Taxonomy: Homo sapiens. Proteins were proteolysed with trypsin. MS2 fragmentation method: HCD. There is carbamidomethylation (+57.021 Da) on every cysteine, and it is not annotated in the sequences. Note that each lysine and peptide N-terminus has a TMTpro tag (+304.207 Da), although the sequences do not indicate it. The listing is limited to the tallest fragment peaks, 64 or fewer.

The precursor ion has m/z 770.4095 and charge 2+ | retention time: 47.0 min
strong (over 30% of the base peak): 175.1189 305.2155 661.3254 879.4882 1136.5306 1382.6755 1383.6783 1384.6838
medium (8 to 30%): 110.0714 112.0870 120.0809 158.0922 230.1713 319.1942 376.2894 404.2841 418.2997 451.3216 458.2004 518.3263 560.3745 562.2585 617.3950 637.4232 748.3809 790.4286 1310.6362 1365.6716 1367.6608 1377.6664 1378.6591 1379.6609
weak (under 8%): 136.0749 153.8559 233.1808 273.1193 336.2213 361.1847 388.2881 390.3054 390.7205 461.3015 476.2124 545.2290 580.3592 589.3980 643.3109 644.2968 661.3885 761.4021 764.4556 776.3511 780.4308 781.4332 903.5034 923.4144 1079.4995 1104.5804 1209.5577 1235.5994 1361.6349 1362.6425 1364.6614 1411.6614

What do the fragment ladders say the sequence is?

The uncharged mass of the precursor at m/z 770.4095 (2+) is 1538.804 Da.

y ladder, starting at 19.018 for water plus a proton, read from the C-terminus:
y1 175.1189: +156.1011 = R
y ion 361.1847: +186.0658 = possibly W, or A + D, or E + G (order not shown)
y ion 562.2585: +201.0738 = possibly N + S (order not shown)
y ion 661.3254: +99.0669 = V
y ion 776.3511: +115.0257 = D
y ion 923.4144: +147.0633 = F
y ion 1079.4995: +156.0851 = possibly R, or G + V (order not shown)
y ion 1136.5306: +57.0311 = G
Gap between the last y ion and the whole peptide (MH+): 403.28 = V with the terminal +304.21

b fragments, read from the N-terminus, starting with one proton (1.007):
b1 404.2841: +403.2768 = V with the terminal +304.21
b2 461.3015: +57.0174 = G
b3 518.3263: +57.0248 = G
b4 617.3950: +99.0687 = V
b5 764.4556: +147.0606 = F
b6 879.4882: +115.0326 = D

These singly charged ions give only part of the sequence: VGGVFDV<gap 201.0738><gap 186.0658>R.

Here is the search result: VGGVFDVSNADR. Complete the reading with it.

The gap of 201.0738 is SN, calculated 201.075.
The gap of 186.0658 is AD, calculated 186.064.
Its calculated mass is 1538.801 Da, and the precursor gives 1538.804.

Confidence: very strong, 99%
Peak assignments: 175.1189 -> y1, 361.1847 -> y3, 562.2585 -> y5, 661.3254 -> y6, 776.3511 -> y7, 923.4144 -> y8, 1079.4995 -> y10, 1136.5306 -> y11, 404.2841 -> b1, 461.3015 -> b2, 518.3263 -> b3, 617.3950 -> b4, 764.4556 -> b5, 879.4882 -> b6, 1365.6716 -> b11, 158.0922 -> y1-NH3, 273.1193 -> y2-NH3, 458.2004 -> y4-NH3, 545.2290 -> y5-NH3, 643.3109 -> y6-H2O, 644.2968 -> y6-NH3, 376.2894 -> a1, 589.3980 -> a4, 761.4021 -> p-H2O^2, 112.0870 -> R-NH3 immonium, 120.0809 -> F immonium, 305.2155 -> whole tag